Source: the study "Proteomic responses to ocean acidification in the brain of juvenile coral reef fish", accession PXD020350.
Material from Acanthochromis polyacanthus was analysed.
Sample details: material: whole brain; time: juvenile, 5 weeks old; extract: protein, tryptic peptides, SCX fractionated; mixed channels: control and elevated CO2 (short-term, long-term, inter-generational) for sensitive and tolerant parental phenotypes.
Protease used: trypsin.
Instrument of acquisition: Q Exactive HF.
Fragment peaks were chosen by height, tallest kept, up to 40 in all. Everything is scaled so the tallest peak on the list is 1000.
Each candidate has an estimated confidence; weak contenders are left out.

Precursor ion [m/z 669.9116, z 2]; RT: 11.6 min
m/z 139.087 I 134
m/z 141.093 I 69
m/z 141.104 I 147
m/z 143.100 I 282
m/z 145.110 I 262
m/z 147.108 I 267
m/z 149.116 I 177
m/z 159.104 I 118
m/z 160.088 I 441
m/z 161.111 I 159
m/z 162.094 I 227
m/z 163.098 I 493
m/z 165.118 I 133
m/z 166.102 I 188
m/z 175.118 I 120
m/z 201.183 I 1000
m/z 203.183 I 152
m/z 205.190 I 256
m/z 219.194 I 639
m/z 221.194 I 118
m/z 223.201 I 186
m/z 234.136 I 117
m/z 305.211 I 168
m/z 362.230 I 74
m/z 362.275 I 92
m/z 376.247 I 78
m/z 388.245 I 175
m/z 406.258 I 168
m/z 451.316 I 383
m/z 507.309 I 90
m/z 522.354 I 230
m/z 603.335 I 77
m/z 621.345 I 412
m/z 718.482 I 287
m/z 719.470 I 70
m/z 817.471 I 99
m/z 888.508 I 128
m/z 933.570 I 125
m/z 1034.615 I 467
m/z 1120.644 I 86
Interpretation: [iTRAQ8plex]-TTNPVAK[iTRAQ8plex]
Probability: 99%
Modifications: an iTRAQ 8-plex tag on the N-terminus and an iTRAQ 8-plex tag on K7 | Chemical formula: C45[13C]14H103N15[15N]2O17 | Calculated mass: 1337.8128 Da | Precursor error: -3.1 ppm | Matched intensity: 24% | Bond coverage: 5 of 6 | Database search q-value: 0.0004 | Neutral mass: 1337.809 Da
Explained peaks:
621.345,b3
451.316,y1
718.482,y4
522.354,y2
305.211,whole tag
406.258,b1
888.508,b6
933.570,y6
817.471,b5
507.309,b2
603.335,b3-H2O